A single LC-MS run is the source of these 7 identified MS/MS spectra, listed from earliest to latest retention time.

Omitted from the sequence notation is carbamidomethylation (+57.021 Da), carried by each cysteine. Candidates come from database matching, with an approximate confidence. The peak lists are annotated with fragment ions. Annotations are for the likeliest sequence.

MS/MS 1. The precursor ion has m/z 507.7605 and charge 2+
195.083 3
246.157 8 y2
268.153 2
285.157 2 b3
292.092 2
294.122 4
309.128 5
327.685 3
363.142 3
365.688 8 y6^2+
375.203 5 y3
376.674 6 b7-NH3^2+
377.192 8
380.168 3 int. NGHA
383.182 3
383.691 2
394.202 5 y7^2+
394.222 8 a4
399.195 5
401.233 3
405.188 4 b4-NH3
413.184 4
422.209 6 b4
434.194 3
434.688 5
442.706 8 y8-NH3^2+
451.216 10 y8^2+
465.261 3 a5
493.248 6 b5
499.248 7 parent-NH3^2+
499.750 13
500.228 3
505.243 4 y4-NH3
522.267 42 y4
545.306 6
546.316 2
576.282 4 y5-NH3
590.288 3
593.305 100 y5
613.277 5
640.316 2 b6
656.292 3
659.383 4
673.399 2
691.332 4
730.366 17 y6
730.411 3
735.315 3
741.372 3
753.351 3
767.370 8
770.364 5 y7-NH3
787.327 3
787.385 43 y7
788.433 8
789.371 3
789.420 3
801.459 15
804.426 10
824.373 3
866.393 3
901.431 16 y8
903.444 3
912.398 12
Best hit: LNGHAFEAR
Estimated probability: 99%
Lower-ranked matches: none
Precursor error: +2.1 ppm; Explained intensity: 64%; Precursor neutral mass: 1013.506 Da; Order taken from the database: A8-R9

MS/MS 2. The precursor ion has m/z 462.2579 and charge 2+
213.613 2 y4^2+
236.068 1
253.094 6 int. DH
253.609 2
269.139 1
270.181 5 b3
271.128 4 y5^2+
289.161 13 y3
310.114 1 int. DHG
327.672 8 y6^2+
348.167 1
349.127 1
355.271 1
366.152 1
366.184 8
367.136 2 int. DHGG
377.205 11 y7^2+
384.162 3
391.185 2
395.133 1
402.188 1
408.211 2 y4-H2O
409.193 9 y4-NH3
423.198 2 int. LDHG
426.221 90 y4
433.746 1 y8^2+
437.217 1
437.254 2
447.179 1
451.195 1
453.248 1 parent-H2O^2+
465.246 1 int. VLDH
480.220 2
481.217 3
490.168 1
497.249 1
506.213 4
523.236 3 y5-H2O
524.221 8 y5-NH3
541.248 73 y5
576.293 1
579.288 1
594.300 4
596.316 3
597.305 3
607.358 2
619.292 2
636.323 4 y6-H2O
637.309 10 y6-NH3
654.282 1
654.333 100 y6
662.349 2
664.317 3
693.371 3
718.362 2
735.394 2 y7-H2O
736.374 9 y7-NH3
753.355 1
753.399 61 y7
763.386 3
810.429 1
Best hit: GIVLDHGGR
Estimated probability: 99%
Lower-ranked matches: none
Precursor error: +3.0 ppm; Explained intensity: 85%; Precursor neutral mass: 922.501 Da; Order taken from the database: G7-R9

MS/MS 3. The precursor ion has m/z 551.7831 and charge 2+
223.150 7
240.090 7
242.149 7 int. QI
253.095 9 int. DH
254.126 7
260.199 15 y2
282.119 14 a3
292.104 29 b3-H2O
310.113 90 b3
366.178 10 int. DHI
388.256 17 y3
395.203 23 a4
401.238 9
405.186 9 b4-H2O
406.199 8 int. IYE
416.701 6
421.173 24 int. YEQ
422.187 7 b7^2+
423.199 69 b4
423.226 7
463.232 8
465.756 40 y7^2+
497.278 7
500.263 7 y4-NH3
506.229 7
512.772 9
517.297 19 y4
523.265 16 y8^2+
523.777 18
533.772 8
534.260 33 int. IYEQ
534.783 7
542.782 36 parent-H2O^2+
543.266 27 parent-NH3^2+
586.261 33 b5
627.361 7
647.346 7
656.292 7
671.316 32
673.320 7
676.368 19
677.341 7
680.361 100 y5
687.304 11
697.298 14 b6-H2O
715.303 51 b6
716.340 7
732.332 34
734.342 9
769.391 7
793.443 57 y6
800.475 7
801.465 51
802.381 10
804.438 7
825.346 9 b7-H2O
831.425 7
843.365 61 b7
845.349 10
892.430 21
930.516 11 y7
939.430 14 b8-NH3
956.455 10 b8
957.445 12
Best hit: GDHIYEQIK
Estimated probability: 99%
Lower-ranked matches: none
Precursor error: +5.6 ppm; Explained intensity: 69%; Precursor neutral mass: 1101.552 Da; Order taken from the database: none

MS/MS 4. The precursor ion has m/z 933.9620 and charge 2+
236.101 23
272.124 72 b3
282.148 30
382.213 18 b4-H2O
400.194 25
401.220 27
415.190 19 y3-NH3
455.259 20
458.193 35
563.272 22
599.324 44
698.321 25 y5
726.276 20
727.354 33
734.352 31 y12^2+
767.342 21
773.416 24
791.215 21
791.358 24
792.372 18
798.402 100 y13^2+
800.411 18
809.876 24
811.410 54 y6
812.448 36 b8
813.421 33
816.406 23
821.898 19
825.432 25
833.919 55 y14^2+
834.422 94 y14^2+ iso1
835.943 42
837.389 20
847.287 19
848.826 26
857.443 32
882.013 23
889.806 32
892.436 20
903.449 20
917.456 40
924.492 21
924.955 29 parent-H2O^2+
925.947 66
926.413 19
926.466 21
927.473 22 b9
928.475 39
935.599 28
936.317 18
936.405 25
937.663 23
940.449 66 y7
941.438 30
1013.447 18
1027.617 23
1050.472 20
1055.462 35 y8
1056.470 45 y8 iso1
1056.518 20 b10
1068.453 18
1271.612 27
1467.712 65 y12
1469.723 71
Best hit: AEAKPTTIDEIHEQER
Estimated probability: 90%
Lower-ranked matches: none
Precursor error: -1.3 ppm; Explained intensity: 38%; Precursor neutral mass: 1865.909 Da; Order taken from the database: A1-E2, P5-I8, H12-R16

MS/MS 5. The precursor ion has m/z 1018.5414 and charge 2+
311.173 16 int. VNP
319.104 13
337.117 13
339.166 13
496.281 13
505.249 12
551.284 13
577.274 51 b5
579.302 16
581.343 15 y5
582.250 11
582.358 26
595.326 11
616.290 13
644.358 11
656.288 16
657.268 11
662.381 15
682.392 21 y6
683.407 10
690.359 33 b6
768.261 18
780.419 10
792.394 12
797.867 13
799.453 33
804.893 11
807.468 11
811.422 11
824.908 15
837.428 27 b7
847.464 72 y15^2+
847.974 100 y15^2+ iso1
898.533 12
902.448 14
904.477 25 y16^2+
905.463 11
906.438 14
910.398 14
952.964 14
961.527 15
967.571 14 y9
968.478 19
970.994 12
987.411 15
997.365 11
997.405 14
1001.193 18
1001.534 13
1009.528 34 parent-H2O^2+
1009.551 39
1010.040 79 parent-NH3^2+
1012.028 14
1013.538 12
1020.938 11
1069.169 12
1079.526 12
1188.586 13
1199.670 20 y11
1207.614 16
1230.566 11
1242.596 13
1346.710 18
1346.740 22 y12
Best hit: EVNPHLFTMATLTGHVIR
Estimated probability: 90%
Lower-ranked matches: none
Precursor error: +0.5 ppm; Explained intensity: 42%; Precursor neutral mass: 2035.068 Da; Order taken from the database: E1-V2, P4-H5, T8-M9, A10-L12, G14-R18

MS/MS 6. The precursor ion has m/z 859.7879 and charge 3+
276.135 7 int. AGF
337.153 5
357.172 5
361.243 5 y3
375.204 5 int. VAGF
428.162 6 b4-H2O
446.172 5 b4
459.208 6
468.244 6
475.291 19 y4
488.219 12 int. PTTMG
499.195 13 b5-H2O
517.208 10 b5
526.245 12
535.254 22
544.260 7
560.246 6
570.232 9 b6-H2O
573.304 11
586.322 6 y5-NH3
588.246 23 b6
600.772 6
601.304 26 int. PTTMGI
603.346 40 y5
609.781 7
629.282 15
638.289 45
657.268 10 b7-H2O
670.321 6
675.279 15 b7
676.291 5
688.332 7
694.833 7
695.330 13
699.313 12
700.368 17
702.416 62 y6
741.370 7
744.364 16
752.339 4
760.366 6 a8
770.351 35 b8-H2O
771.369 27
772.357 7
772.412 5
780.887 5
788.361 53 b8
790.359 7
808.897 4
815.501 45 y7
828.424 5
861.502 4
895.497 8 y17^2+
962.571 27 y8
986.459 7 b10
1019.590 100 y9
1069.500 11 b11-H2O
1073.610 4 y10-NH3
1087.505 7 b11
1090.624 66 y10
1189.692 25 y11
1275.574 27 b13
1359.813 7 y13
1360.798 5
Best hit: EGVCAASLPTTMGIVAGFLVQNTLK
Estimated probability: 99%
Lower-ranked matches: none
Precursor error: +3.0 ppm; Explained intensity: 69%; Precursor neutral mass: 2576.342 Da; Order taken from the database: E1-C4, P9-T10, T23-K25

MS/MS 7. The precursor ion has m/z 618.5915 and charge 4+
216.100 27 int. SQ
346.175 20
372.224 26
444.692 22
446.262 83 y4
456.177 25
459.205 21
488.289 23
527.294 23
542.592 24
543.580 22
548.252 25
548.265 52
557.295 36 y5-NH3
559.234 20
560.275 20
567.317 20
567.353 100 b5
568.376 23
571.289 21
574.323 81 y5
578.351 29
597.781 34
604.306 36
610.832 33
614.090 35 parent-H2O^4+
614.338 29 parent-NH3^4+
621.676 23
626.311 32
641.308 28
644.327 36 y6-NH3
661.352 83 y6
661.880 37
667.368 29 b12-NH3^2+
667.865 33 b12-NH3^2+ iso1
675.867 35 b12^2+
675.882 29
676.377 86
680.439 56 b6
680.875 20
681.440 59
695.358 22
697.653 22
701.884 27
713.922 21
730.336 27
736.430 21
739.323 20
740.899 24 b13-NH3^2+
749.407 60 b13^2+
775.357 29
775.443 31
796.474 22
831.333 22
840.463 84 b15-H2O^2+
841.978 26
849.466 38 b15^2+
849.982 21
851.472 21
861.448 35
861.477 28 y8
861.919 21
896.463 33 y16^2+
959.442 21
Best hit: KPLVELAFDSHIFLSLSQALDK
Estimated probability: 90%
Lower-ranked matches: none
Precursor error: -4.1 ppm; Explained intensity: 43%; Precursor neutral mass: 2470.337 Da; Order taken from the database: K1-E5, A7-I12, A19-K22

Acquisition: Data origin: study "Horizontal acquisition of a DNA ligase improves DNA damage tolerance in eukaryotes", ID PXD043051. Material from Adineta vaga was analysed. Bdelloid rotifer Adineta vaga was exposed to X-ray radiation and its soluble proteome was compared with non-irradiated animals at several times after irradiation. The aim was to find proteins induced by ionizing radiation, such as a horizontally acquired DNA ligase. Digest: trypsin. Data acquired on timsTOF Pro.